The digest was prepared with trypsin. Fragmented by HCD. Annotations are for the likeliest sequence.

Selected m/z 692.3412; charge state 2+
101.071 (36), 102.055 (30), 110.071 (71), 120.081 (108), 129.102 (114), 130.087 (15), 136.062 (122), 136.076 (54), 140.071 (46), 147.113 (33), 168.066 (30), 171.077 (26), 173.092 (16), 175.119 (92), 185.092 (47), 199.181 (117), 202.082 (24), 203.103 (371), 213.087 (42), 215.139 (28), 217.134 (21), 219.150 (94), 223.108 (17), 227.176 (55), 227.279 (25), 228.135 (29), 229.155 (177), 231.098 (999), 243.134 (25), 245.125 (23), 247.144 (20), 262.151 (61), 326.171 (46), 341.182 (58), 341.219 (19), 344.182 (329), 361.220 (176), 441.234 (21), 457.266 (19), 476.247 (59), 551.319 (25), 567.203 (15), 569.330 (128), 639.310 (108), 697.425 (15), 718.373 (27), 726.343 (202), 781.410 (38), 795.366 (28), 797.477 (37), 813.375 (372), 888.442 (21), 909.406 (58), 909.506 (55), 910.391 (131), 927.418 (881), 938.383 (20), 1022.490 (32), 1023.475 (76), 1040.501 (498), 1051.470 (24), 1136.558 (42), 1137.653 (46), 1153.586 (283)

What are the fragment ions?
175.119  y(1) +R
262.151  y(2) +S
361.220  y(3) +V
476.247  y(4) +D
639.310  y(5) +Y
726.343  y(6) +S
813.375  y(7) +S
927.418  y(8) +N
1040.501  y(9) +L
1153.586  y(10) +L
231.098  b(2) +TE
344.182  b(3) +L
457.266  b(4) +L
245.125  y(2)-NH3
795.366  y(7)-H2O
909.406  y(8)-H2O
910.391  y(8)-NH3
1022.490  y(9)-H2O
1136.558  y(10)-NH3
213.087  b(2)-H2O
326.171  b(3)-H2O
203.103  a(2)
199.181  int LL-CO
202.082  int NS
215.139  int EL-CO
227.176  int LL
228.135  int LN
243.134  int EL
341.219  int LLN
102.055  imm(E)
136.076  imm(Y)

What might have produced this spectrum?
{"TELLNSSYDVSR": 0.99}

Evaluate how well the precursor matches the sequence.
Referenced to the computed m/z of 692.3412, the error is +0.1 ppm.